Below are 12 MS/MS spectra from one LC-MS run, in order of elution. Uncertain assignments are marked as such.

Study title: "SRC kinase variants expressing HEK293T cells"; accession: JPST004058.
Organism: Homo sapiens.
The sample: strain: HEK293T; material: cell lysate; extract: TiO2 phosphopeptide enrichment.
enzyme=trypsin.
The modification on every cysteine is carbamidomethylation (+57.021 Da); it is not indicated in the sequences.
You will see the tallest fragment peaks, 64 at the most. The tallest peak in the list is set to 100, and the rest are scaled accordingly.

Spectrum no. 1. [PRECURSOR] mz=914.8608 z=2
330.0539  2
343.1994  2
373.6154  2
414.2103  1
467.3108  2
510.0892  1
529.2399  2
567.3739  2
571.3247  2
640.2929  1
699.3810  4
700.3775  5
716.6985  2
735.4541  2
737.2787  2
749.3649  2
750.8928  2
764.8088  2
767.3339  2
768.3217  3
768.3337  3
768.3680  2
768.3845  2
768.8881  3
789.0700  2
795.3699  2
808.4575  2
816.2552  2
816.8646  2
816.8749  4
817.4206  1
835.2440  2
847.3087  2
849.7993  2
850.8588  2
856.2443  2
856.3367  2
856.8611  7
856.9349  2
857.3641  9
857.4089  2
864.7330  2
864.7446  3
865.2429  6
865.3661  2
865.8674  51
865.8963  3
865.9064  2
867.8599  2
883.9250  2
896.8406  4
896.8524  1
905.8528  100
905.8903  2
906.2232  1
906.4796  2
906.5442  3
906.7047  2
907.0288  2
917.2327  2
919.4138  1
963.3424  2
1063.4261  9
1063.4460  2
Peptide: unassigned
Observed mass: 1827.707 Da

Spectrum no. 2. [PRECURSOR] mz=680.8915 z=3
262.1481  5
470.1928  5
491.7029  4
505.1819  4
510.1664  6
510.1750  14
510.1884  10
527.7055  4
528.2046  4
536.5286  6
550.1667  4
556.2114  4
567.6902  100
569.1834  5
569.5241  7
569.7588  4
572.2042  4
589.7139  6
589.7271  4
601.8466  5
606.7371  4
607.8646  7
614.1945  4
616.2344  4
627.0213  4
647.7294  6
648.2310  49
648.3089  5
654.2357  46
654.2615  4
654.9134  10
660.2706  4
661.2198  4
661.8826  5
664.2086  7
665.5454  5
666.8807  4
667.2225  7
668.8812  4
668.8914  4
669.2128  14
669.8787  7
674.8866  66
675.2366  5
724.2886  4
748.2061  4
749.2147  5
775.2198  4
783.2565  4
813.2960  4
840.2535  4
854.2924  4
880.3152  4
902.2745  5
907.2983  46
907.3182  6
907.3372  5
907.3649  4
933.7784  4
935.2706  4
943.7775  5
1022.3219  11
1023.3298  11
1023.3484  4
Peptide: GYDRGY(ph)DDRDY(ph)Y(ph)SR 0.60; GY(ph)DRGYDDRDY(ph)Y(ph)SR 0.30
Observed mass: 2039.653 Da
Annotated peaks (top candidate): y7 2+ 567.6902 | precursor-H2O 3+ 674.8866 | precursor-H3PO4 3+ 648.2310 | b7 907.2983 | y6 2+ 510.1750 | b8 isotope 1023.3298 | b8 1022.3219 | b9 2+ 589.7139 | y11 3+ 569.1834 | y12-NH3 2+ 902.2745 | y13 3+ 661.8826 | y2 262.1481 | y4 748.2061 | y10 2+ 775.2198 | b13 2+ 933.7784 | y3 505.1819

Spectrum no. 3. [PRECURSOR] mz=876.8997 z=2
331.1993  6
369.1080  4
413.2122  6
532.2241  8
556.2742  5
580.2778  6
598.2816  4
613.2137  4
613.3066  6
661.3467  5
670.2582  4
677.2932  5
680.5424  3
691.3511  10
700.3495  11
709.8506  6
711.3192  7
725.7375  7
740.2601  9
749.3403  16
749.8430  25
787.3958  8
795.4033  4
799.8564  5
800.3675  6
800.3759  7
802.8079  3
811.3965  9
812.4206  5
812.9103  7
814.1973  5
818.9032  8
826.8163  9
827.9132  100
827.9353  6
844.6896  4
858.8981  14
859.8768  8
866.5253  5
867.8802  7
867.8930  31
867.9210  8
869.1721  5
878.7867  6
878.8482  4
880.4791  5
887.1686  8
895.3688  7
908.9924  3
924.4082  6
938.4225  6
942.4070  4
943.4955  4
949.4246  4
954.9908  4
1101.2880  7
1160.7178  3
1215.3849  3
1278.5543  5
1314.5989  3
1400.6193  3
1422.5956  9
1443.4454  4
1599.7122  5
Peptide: GPTPSGTNVGSSGRS(ph)PSK 0.90
Molecular formula: C67H114N23O30P
Observed mass: 1751.785 Da
Annotated peaks: precursor-H3PO4 2+ 827.9132 | precursor-H2O 2+ 867.8930 | y15 2+ isotope 749.8430 | y15 2+ 749.3403 | y15-H3PO4 2+ 700.3495 | b15 1422.5956 | b9 811.3965 | y6 711.3192 | b11-NH3 938.4225 | y3 331.1993 | b7-H2O 580.2778 | int. PSGTNV 556.2742 | y16 2+ 799.8564 | y9 942.4070 | y10-H3PO4 943.4955 | b7 598.2816 | y14 1400.6193

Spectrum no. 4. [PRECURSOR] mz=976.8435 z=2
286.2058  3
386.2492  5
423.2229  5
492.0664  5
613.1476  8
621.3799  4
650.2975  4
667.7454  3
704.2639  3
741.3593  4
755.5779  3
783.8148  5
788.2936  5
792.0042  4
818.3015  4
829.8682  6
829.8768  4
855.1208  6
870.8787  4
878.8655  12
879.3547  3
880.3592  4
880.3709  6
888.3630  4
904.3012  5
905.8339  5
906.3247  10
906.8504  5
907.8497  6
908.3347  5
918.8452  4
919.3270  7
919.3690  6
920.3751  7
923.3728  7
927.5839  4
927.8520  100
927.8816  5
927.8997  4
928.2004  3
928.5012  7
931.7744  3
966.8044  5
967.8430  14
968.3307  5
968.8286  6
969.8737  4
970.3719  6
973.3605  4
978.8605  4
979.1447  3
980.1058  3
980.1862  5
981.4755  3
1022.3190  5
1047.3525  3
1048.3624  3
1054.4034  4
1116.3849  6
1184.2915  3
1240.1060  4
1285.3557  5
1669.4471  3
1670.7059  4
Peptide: RKPS(ph)TS(ph)DDSDS(ph)NFEK 0.25; RKPST(ph)S(ph)DDSDS(ph)NFEK 0.10; RKPS(ph)TS(ph)DDS(ph)DSNFEK 0.05
Observed mass: 1951.672 Da
Annotated peaks (top candidate): precursor-H3PO4 2+ 927.8520 | y7 906.3247 | y8-H3PO4 923.3728 | precursor-NH3 2+ isotope 968.8286 | y3 423.2229 | y10-H2O 1285.3557 | precursor-NH3 2+ 968.3307 | b5 650.2975 | b8 isotope 1048.3624 | y5 704.2639 | b8 1047.3525

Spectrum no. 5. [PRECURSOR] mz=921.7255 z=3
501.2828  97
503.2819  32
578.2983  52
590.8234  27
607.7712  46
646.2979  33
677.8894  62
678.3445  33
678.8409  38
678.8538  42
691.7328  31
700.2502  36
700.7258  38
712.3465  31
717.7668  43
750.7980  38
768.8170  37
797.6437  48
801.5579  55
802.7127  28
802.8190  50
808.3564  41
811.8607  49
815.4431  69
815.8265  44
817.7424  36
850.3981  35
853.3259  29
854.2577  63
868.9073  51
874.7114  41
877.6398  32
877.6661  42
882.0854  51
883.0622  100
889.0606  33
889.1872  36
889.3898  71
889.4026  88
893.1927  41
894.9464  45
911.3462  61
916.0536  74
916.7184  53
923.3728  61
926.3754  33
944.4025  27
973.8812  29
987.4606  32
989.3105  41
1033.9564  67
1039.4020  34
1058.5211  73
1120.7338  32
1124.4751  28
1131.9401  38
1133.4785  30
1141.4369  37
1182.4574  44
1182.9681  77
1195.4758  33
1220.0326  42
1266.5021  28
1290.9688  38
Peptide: S(ph)GT(ph)PPRQGSITS(ph)PQANEQSVTPQR 0.15; SGT(ph)PPRQGS(ph)ITS(ph)PQANEQSVTPQR 0.10; S(ph)GTPPRQGS(ph)ITS(ph)PQANEQSVTPQR 0.05
Observed mass: 2762.155 Da
Annotated peaks (top candidate): y4 501.2828 | precursor-H3PO4 3+ isotope 889.4026 | b21 2+ isotope 1182.9681 | precursor-NH3 3+ 916.0536 | y9 1058.5211 | precursor-H3PO4 3+ isotope 889.3898 | y7 815.4431 | y14 2+ 811.8607 | b21 2+ 1182.4574 | b20 2+ 1131.9401 | b14-H3PO4 2+ 768.8170 | b10 1141.4369 | precursor-H3PO4 3+ 889.0606 | y13-H3PO4 2+ 712.3465 | b21-H3PO4 2+ 1133.4785 | b15 2+ 853.3259

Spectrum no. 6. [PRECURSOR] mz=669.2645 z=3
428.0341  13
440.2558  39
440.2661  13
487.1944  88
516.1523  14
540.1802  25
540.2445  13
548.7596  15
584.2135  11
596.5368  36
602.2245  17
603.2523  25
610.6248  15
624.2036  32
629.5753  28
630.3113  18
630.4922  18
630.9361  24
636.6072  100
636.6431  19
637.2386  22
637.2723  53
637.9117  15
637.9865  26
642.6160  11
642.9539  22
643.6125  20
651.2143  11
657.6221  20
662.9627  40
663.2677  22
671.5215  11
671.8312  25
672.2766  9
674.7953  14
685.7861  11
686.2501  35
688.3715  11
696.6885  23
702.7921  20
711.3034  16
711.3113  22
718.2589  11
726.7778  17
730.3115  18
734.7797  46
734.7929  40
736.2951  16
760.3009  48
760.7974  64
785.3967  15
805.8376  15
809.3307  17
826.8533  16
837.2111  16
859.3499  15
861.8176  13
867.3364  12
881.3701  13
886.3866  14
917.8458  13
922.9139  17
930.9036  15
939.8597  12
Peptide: TRLS(ph)PPRASY(ph)DDPY(ph)K 0.35; TRLS(ph)PPRAS(ph)YDDPY(ph)K 0.20; T(ph)RLSPPRASY(ph)DDPY(ph)K 0.10
Observed mass: 2004.772 Da
Annotated peaks (top candidate): precursor-H3PO4 3+ 636.6072 | y3 487.1944 | b12 2+ isotope 760.7974 | b12 2+ 760.3009 | y11 2+ 734.7797 | y10 2+ 686.2501 | precursor-H2O 3+ 663.2677 | b12-H3PO4 2+ 711.3113 | b11 2+ 702.7921 | y4 602.2245 | b4-H3PO4 440.2661 | y4-H2O 584.2135

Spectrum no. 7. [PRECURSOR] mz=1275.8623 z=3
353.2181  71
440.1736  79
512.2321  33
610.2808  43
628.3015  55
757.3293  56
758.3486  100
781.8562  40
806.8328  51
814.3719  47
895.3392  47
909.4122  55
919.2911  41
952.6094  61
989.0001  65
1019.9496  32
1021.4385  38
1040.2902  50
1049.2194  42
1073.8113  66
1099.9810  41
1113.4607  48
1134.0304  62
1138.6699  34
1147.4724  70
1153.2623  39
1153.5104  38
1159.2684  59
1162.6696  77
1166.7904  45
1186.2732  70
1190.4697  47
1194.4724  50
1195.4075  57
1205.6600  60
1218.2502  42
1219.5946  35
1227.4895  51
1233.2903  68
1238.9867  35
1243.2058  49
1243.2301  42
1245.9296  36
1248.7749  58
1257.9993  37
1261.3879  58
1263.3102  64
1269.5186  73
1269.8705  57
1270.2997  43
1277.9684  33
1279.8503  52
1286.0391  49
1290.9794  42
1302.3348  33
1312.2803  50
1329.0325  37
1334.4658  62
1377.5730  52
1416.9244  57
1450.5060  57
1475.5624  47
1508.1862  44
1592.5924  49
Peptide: EGEAAAVEGPCPSQESLS(ph)QEENPEPTEDERSEEK selected as M+1 0.20; EGEAAAVEGPCPSQES(ph)LSQEENPEPTEDERSEEK selected as M+1 0.15; EGEAAAVEGPCPSQESLSQEENPEPTEDERS(ph)EEK selected as M+1 0.10; EGEAAAVEGPCPSQESLSQEENPEPT(ph)EDERSEEK selected as M+1 0.05
Observed mass: 3824.565 Da (M+1 peak)
Annotated peaks (top candidate): b5-H2O 440.1736 | precursor-H2O 3+ 1269.5186 | precursor-NH3 3+ 1269.8705 | b8 757.3293 | b7 628.3015 | y23 2+ 1377.5730 | y18 2+ 1113.4607 | b9 814.3719 | y10 2+ 610.2808 | y8 1021.4385 | y22 2+ 1329.0325

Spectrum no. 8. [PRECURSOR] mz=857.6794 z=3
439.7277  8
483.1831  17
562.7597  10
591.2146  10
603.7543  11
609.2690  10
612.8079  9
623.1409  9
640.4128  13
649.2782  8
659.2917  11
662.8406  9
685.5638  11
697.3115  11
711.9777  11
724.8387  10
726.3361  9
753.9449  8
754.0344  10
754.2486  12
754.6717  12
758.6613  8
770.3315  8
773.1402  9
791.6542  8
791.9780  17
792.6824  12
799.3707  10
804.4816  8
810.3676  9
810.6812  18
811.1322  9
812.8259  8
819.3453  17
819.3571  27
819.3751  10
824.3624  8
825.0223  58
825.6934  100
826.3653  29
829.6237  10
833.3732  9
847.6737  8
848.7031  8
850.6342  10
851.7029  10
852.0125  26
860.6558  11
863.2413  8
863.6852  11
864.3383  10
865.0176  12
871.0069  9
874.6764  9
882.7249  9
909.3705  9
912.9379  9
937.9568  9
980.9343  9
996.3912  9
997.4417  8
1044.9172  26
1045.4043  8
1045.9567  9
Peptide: LSTT(ph)PS(ph)PTSS(ph)LHEDGVEDFRR 0.10; LS(ph)TTPS(ph)PTSS(ph)LHEDGVEDFRR 0.10; LSTT(ph)PSPTS(ph)S(ph)LHEDGVEDFRR 0.10; LS(ph)TTPSPTS(ph)S(ph)LHEDGVEDFRR 0.10
Observed mass: 2570.016 Da
Annotated peaks (top candidate): precursor-H3PO4 3+ 825.0223 | y17 2+ 1044.9172 | precursor-NH3 3+ 852.0125 | b4 483.1831 | y16 2+ 996.3912 | y12 2+ 770.3315 | y7 2+ 439.7277

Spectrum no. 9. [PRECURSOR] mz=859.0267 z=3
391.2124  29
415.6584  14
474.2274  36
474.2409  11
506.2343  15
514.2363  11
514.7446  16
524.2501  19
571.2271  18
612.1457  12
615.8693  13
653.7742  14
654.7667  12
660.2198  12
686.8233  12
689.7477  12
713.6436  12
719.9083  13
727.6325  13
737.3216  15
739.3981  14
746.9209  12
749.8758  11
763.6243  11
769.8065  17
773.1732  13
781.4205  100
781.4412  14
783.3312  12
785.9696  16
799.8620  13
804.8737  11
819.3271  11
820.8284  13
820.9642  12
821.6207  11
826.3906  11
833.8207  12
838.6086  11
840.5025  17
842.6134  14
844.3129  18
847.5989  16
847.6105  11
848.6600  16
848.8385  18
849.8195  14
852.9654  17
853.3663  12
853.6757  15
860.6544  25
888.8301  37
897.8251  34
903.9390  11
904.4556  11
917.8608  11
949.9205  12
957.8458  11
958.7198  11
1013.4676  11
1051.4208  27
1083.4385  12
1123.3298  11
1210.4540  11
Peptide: unassigned
Observed mass: 2574.058 Da

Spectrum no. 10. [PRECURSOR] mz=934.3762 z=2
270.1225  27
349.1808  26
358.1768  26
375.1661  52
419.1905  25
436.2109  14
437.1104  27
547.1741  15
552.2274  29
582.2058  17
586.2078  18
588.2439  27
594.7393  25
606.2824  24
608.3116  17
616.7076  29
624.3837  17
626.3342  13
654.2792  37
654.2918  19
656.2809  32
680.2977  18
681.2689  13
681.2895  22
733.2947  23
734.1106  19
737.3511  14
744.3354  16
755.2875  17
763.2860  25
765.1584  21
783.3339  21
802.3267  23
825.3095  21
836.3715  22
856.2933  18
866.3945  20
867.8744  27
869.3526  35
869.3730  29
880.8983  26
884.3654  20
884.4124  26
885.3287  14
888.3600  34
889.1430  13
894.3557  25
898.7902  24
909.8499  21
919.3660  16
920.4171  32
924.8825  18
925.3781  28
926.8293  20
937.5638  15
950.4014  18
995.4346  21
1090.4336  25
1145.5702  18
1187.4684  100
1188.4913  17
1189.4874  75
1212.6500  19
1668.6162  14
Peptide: MN(deam)GVMFPGNSPS(ph)YTER 0.45; MNGVMFPGNSPSY(ph)TER selected as M+1 0.15; MNGVMFPGNS(ph)PSYTER selected as M+1 0.05
Observed mass: 1866.738 Da
Annotated peaks (top candidate): y10 1187.4684 | precursor-H2O 2+ 925.3781 | y9 1090.4336 | y12 2+ 733.2947 | y14-H2O 2+ 802.3267 | y7 919.3660 | b6 681.2689

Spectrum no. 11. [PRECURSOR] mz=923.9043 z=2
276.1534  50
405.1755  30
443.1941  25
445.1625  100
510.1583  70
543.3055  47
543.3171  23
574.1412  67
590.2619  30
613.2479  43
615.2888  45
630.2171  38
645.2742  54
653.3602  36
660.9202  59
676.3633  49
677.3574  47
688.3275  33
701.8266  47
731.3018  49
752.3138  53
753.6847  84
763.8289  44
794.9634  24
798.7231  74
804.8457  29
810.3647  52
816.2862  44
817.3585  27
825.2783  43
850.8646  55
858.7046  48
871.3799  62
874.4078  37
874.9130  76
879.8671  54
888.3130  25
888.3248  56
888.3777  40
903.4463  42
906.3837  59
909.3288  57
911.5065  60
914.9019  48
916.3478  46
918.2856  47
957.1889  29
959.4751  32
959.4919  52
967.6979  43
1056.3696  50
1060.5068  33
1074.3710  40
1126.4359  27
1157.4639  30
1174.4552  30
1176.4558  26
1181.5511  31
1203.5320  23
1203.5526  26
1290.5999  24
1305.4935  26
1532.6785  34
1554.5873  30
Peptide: none found
Observed mass: 1845.794 Da

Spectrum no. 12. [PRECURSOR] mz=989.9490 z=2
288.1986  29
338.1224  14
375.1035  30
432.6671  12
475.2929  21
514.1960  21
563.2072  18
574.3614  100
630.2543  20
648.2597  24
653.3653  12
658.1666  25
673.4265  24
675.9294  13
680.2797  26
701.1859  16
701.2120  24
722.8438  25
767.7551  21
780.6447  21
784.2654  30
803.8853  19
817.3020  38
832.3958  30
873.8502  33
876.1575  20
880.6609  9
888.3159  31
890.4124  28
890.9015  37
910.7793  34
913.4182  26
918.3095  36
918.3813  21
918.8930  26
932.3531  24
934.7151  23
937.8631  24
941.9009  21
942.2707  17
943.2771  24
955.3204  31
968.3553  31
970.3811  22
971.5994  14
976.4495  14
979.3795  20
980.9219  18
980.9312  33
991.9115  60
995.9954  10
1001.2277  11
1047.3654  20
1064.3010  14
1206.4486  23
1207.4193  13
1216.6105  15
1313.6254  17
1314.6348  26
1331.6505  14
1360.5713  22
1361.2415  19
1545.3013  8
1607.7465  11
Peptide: AEN(deam)GFQDNY(ph)SVVVASGLK 0.35; AENGFQDNYS(ph)VVVASGLK selected as M+1 0.25; AENGFQ(deam)DNY(ph)SVVVASGLK 0.15
Observed mass: 1977.883 Da
Annotated peaks (top candidate): y6 574.3614 | precursor-H2O 2+ 980.9312 | y15 2+ 832.3958 | y12-H2O isotope 1314.6348 | b6 648.2597 | y7 673.4265 | y5 475.2929 | b6-H2O 630.2543 | y14 2+ 803.8853 | y12-H2O 1313.6254 | y11 1216.6105 | y12 1331.6505 | b10 1207.4193